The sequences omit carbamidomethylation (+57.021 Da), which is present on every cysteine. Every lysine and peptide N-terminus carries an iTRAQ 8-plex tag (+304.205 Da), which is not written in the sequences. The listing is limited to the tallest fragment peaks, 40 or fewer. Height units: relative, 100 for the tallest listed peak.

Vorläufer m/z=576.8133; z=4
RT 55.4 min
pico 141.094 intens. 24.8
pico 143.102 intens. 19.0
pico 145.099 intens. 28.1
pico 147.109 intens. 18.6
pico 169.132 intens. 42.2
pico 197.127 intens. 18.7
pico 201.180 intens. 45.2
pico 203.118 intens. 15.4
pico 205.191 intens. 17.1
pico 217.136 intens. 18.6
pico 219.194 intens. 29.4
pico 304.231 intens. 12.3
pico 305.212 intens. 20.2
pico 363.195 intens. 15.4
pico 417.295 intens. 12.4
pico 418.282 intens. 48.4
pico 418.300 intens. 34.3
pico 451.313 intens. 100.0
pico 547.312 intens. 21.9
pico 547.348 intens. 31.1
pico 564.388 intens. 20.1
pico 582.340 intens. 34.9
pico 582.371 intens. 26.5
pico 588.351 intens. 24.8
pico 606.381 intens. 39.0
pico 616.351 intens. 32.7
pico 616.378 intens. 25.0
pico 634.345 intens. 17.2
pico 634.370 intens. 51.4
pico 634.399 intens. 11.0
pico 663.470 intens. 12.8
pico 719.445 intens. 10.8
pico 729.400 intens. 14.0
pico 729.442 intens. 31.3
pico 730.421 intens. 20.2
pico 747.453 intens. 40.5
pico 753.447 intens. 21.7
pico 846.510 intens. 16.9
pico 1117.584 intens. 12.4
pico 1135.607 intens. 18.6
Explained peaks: y1 451.31 | y2 582.37 | y3 729.44 | b1 418.30 | b2 547.35 | b3 634.37 | b4 747.45 | b5 846.51 | b8 1135.61 | b3-H2O 616.35 | b8-H2O 1117.58 | a3 606.38 | internal PV-CO 169.13 | internal PV 197.13 | whole tag 305.21
Proposed peptide: LESLVN[Deamidated]SSPVMLFMK
ID confidence: likely
Not ruled out: LESLVNSSPVMLFMK via the M+1 peak (unlikely)
The extra dalton could be deamidation or an isotope peak.
Neutral mass: 2303.224 Da

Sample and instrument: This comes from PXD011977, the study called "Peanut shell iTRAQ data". Taxonomy: Arachis hypogaea. Sample details: run type: fraction series; material: shell; extract: high-pH reversed-phase peptide fraction; itraq channels: mixed treatment conditions. Enzyme: trypsin. Acquisition was done on TripleTOF 5600.